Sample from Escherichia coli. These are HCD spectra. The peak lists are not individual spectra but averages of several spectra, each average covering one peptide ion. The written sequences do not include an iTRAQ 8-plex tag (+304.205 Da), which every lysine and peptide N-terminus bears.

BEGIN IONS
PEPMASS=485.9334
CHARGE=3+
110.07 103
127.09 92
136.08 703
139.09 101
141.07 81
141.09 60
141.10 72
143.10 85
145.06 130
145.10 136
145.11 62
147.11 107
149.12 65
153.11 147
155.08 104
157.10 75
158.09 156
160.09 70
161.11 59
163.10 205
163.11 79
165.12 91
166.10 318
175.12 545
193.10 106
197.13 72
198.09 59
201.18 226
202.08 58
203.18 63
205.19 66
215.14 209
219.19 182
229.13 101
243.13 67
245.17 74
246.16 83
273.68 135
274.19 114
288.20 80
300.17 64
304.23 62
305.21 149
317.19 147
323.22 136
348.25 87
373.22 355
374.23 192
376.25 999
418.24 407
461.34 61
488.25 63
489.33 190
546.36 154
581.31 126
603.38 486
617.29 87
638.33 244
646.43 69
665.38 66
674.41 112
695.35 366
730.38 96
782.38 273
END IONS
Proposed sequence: ALGGASGGYTAAR
Conf.: secure, 99%
Runners-up: -
Molecular formula: C55[13C]7H102N19[15N]O20 | Share of listed intensity explained: 55% | Protein: 2-amino-3-ketobutyrate coenzyme A ligase (kbl, P0AB77) | Position in protein: 245-257 | Species: Escherichia coli | Order not shown by the fragments: none
Fragment assignments: 175.12 [y1], 246.16 [y2], 317.19 [y3], 418.24 [y4], 581.31 [y5], 638.33 [y6], 695.35 [y7], 782.38 [y8], 376.25 [b1], 489.33 [b2], 546.36 [b3], 603.38 [b4], 674.41 [b5], 158.09 [y1-NH3], 229.13 [y2-NH3], 300.17 [y3-NH3], 348.25 [a1], 461.34 [a2], 646.43 [a5], 145.06 [internal SG], 202.08 [internal SGG], 136.08 [Y immonium], 305.21 [whole tag]